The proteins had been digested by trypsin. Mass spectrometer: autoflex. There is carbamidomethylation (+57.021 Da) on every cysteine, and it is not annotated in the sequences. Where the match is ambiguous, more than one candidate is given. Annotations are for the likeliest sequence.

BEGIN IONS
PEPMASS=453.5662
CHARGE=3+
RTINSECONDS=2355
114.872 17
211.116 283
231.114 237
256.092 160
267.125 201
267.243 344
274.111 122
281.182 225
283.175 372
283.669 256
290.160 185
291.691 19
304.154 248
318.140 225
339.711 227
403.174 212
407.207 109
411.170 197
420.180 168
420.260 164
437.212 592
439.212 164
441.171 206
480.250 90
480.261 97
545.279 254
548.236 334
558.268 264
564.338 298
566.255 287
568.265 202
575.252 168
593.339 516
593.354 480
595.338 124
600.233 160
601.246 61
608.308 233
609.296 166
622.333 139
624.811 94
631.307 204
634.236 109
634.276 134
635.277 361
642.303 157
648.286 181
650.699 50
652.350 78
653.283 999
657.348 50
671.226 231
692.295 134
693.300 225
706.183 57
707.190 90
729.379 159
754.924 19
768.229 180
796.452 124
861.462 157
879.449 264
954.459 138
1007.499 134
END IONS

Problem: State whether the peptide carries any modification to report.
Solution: None to report.

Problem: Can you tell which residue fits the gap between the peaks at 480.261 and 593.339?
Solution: The observed gap, 113.078, agrees with the residue mass of leucine or isoleucine (L/I), 113.084.

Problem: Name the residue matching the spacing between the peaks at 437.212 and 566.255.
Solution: The gap comes to 129.043. The residue that fits is glutamate (E), residue mass 129.043.

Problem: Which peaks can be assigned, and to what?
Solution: 437.212 y_3+ +FDR, 566.255 y_4+ +E, 653.283 y_5+ +S, 879.449 y_7+ +LL, 1007.499 y_8+ +Q, 480.261 b_4+, 593.339 b_5+ +L, 420.180 y_3-NH3+, 548.236 y_4-H2O+, 635.277 y_5-H2O+, 318.140 y_5-H2O++, 861.462 y_7-H2O+

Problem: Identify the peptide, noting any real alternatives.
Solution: LTHQLLSEFDR - 0.99

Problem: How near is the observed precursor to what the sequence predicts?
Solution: A theoretical m/z of 453.5736 puts the error at -16.3 ppm.

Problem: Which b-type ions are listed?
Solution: b4 and b5.